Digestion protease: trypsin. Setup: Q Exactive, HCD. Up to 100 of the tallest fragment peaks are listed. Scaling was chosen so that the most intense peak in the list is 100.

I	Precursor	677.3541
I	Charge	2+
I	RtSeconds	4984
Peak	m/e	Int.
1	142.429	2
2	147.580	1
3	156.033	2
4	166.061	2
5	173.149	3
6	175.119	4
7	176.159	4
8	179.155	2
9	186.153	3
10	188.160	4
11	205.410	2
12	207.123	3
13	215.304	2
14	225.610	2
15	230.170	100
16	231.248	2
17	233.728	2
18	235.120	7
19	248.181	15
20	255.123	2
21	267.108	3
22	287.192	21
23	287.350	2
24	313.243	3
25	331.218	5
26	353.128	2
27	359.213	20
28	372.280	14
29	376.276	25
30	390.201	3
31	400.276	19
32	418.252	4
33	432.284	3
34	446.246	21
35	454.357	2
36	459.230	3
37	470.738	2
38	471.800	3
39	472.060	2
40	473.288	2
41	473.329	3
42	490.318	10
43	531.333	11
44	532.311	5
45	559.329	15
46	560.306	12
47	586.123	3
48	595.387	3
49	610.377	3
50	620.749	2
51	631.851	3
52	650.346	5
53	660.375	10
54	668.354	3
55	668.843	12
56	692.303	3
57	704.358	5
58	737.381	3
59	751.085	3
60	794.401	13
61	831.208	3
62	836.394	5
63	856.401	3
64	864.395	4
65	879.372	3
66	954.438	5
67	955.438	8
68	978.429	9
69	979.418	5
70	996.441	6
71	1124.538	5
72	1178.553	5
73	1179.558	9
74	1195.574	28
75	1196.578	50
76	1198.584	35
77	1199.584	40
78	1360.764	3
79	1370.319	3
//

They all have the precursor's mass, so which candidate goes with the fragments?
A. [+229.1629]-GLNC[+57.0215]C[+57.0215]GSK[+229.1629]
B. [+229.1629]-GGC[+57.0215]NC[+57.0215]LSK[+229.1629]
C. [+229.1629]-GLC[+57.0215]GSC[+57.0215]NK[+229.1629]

Answer: C
For the b and y ions, the match counts are 5 for A, 3 for B and 12 for C.

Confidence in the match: 99%
Marked peaks: 230.170: tag ion; 287.192: b1; 372.280: a2; 376.276: y1; 400.276: b2; 473.288: y2-17; 490.318: y2; 532.311: a3; 560.306: b3; 650.346: y3; 668.354: prec-18(2+); 668.843: prec-17(2+); 704.358: b5; 737.381: y4; 794.401: y5; 836.394: a6; 864.395: b6; 954.438: y6; 978.429: b7